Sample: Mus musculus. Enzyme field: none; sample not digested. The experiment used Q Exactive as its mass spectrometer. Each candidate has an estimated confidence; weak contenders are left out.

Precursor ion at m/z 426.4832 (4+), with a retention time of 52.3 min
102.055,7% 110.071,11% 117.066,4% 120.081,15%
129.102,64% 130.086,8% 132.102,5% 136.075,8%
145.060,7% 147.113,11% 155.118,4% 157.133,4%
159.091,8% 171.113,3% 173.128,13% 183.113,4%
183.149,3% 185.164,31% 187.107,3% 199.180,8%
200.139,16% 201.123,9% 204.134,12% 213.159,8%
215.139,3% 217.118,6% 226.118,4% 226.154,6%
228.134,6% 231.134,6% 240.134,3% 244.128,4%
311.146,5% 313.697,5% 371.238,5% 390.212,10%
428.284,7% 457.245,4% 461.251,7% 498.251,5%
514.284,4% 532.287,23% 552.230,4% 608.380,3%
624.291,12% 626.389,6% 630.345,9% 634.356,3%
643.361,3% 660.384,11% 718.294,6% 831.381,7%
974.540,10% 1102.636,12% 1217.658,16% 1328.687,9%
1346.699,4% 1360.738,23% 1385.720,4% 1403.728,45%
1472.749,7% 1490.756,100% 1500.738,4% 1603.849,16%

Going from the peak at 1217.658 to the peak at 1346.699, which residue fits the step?
The gap equals 129.041 and corresponds to glutamate (E), which has a residue mass of 129.043.

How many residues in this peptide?
16 amino acid residues.

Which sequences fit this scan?
VLSGEDKSNIKAAWGK
Chance of being right: 0.99

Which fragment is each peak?
immonium E (102.055); int SG-CO (117.066); y(1)-H2O (129.102); y(1)-NH3 (130.086); int SG (145.060); y(1) (147.113); immonium W (159.091); int LS-CO (173.128); int LS-H2O (183.113); a(2) (185.164); y(2)-NH3 (187.107); int KA (200.139); int LS (201.123); y(2) (204.134); b(2) (213.159); int NI (228.134); int DK (244.128); y(3) (390.212); y(4) (461.251); y(5) (532.287); y(6)-NH3 (643.361); y(6) (660.384); y(9) (974.540); y(10) (1102.636); y(11) (1217.658); y(12)-H2O (1328.687); y(12) (1346.699); y(13)-H2O (1385.720); y(13) (1403.728); y(14)-H2O (1472.749); y(14) (1490.756); y(15) (1603.849)